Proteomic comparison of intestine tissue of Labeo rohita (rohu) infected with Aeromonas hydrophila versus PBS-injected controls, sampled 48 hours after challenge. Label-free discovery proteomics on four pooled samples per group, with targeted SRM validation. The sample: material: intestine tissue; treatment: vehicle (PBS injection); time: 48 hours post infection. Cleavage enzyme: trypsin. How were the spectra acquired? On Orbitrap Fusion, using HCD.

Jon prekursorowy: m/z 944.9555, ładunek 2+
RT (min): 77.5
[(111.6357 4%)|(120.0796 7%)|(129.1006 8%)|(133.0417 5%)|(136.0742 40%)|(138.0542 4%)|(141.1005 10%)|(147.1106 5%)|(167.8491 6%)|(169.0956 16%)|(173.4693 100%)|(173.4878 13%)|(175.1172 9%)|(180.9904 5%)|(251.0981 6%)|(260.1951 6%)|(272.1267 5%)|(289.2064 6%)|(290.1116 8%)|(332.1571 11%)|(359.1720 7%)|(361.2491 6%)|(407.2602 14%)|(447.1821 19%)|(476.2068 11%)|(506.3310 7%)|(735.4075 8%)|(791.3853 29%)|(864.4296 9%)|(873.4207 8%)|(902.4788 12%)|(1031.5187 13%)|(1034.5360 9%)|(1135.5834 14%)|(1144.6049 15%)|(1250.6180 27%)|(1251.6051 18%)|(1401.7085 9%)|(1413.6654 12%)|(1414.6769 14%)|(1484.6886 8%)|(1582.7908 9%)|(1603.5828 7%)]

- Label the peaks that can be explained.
    136.0742 imm. Y
  791.3853 y14^2
  1250.6180 y11
  447.1821 internal-PAYD
  407.2602 y3
  1414.6769 y12 13C
  1135.5834 y10
  1413.6654 y12
  332.1571 internal-YPA
  476.2068 b5
  864.4296 y7
  1034.5360 y9
  290.1116 b3-H2O
  1484.6886 y13
  735.4075 y6
  129.1006 y1-H2O
  506.3310 y4
  120.0796 imm. F
  260.1951 y2
  147.1106 y1

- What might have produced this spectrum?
  1. GSYPAYDTGIENDVFIK, 99%

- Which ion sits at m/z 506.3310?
  m/z 506.3310 is y4: the last 4 residues (VFIK), charge 1+.

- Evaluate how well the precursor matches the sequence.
  The calculated m/z is 944.9518, so the error is +3.9 ppm.